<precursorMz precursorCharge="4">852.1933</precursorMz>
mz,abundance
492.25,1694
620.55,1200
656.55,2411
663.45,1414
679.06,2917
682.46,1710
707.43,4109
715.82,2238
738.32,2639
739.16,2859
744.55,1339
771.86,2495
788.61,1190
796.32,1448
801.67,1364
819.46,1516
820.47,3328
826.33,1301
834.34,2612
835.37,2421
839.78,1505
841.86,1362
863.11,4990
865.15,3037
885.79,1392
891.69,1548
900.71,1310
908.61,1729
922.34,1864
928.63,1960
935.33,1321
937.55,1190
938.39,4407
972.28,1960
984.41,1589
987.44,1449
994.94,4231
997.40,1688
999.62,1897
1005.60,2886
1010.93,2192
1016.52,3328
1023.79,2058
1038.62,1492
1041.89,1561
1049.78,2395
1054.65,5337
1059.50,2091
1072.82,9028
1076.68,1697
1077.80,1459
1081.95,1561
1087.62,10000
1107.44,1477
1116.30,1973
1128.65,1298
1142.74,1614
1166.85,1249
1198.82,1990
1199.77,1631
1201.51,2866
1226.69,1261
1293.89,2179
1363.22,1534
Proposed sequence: DKIEGSLEEVVKDADVFIGVSVANALSQDMVK, probability 99%
Matched intensity: 42%; Bonds covered: 13 of 31; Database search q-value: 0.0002; Source protein: NADP-dependent malic enzyme, malate dehydrogenase (maeB, A0A0H3K8Z1); Taxon: Staphylococcus aureus; Observed mass: 3404.744 Da; Stretches of unproven order: D1-F17, G19-V20, D29-M30
Assignments: {"y4": 492.25, "y5": 620.55, "y6": 707.43, "y7": 820.47, "b25 3+": 863.11, "y8": 891.69, "b17 2+": 938.39, "b18 2+": 994.94, "y9": 1005.60, "b30 3+": 1054.65, "b20 2+": 1072.82, "y10": 1076.68, "y10 iso1": 1077.80, "b31 3+": 1087.62, "b21 2+": 1116.30, "b23 2+": 1201.51, "b25 2+": 1293.89}

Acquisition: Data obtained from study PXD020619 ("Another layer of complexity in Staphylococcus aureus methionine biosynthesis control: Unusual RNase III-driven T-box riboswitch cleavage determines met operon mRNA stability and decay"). Origin (species): Staphylococcus aureus subsp. aureus str. Newman. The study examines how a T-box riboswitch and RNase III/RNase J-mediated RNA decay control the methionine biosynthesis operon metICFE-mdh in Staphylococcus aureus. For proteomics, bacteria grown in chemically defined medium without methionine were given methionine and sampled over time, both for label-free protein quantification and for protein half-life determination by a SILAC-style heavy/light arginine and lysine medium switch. Proteolysis was carried out with trypsin. For these spectra the fragmentation method was CID. Fragment masses are of low resolution, good to about 0.5 m/z.